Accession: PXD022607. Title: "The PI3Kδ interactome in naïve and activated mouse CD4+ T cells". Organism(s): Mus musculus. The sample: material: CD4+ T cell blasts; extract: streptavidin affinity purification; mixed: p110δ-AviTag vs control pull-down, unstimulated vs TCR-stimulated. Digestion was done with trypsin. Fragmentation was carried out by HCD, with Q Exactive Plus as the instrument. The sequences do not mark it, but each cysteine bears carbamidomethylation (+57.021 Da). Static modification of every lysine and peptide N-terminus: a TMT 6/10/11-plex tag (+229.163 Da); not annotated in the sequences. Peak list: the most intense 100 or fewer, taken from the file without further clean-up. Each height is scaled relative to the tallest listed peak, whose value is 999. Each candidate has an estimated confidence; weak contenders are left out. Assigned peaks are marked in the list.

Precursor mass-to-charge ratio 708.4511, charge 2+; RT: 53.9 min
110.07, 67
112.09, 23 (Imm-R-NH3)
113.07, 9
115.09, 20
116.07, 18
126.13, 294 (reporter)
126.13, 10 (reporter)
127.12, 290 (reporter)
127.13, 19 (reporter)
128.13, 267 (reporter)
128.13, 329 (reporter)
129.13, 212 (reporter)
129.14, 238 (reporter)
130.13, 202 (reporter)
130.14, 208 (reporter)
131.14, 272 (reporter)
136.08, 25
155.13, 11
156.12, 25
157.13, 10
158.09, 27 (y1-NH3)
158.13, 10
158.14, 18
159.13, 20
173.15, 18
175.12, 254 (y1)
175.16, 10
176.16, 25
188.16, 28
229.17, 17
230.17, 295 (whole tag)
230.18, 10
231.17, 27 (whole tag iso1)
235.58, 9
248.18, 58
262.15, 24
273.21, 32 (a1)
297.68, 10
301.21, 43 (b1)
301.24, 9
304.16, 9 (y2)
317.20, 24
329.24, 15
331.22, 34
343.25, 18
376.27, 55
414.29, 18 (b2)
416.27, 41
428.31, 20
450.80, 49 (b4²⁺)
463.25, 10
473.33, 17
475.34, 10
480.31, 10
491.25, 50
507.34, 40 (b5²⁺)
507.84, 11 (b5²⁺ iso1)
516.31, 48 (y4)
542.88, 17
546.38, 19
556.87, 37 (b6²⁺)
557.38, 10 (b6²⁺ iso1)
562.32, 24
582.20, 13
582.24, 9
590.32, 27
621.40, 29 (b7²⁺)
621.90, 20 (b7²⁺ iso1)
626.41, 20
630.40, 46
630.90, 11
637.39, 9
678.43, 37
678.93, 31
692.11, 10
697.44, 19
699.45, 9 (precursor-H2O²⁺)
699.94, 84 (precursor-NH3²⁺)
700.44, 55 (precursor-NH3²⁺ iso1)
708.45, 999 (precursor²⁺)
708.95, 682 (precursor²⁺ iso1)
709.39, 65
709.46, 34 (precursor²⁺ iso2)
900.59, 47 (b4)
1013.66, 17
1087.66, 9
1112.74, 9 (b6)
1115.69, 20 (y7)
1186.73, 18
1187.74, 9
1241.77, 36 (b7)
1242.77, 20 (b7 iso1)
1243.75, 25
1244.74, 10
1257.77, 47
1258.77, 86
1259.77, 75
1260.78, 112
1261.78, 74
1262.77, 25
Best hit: ALKEIVER
Posterior probability: 99%
Lower-ranked matches: nothing close
Molecular formula: C58[13C]8H116N14[15N]2O17 | Mass error: -2.6 ppm | Bond coverage: 6 of 7